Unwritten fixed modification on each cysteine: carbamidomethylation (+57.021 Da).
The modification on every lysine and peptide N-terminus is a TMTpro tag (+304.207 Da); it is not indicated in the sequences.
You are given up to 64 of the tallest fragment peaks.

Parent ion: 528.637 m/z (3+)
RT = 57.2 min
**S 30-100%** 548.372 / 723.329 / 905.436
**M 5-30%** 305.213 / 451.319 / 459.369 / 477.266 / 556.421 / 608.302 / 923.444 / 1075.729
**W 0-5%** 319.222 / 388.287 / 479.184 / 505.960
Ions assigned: y1 +K (451.319), y2 +P (548.372), b2 +GD (477.266), b3 +M (608.302), b4 +D (723.329), b6 +IS (923.444), b6-H2O (905.436), whole tag (305.213)
Peptide call: GDMDISLPK
Confidence: 0.99
Modified residues: only the fixed ones | Chemical formula: C57[13C]14H120N12[15N]4O21S | Calculated monoisotopic mass: 1582.8886 Da | Intensity explained: 83% | Cleavages seen: 6 of 8 | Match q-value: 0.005 | Source protein: Neuroblast differentiation-associated protein AHNAK (AHNAK, Q09666) | Location: 4609-4617 | Species: Homo sapiens

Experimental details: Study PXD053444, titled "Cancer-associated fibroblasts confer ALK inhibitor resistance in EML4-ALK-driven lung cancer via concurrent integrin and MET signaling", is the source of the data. Taxonomy: Homo sapiens. Proteolytic enzyme: trypsin. The instrument in this experiment was Q Exactive.